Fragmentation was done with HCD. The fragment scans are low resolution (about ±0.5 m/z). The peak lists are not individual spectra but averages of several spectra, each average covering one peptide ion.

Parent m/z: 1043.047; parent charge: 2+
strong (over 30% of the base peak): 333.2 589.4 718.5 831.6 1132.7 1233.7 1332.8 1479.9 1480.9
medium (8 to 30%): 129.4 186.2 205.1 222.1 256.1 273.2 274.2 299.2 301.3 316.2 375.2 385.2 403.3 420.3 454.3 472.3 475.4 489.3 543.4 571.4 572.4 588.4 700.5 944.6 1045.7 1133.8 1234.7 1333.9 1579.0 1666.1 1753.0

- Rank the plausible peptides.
  FGQSSVFVTSTLLENGGTLK (very high)

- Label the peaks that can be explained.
  y5 475.4; y6 589.4; y7 718.5; y8 831.6; y9 944.6; y10 1045.7; y11 1132.7; y12 1233.7; y13 1332.8; y14 1479.9; y15 1579.0; y16 1666.1; y17 1753.0; b2 205.1; b3 333.2; b4 420.3; y6-H2O 571.4; y7-H2O 700.5; b3-NH3 316.2; b4-NH3 403.3; b5-H2O 489.3; b6-H2O 588.4; y11 isotope 1133.8; y12 isotope 1234.7; y13 isotope 1333.9; y14 isotope 1480.9